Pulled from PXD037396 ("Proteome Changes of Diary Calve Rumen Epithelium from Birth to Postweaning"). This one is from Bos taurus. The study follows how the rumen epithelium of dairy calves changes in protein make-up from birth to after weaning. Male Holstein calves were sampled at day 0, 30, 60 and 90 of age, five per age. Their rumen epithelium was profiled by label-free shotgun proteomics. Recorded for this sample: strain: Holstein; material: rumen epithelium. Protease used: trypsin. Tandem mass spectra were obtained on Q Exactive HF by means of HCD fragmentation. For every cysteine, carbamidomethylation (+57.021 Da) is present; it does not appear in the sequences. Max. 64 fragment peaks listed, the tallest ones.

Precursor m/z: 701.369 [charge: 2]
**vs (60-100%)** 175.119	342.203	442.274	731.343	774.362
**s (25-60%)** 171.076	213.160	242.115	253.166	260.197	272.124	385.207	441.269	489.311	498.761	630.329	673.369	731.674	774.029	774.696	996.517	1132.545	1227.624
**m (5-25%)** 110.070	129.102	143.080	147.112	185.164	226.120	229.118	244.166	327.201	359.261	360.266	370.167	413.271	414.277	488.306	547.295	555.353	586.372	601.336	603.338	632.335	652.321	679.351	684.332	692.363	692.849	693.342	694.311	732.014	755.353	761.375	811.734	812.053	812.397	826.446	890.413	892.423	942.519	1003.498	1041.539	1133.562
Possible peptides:
#1 IRELEETVAGER (confidence 0.99)
Elemental formula: C58H100N18O22
Calculated mass: 1400.7260 Da
Matched intensity: 18%
Bonds covered: 7 of 11
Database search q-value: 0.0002
Organism: Bos taurus
Measured neutral mass: 1400.723 Da
Explained peaks: y1 175.119; y6 632.335; y7 761.375; y8 890.413; y9 1003.498; y10 1132.545; b9 1041.539; b11 1227.624; b2-NH3 253.166; p-H2O++ 692.363; p-NH3++ 692.849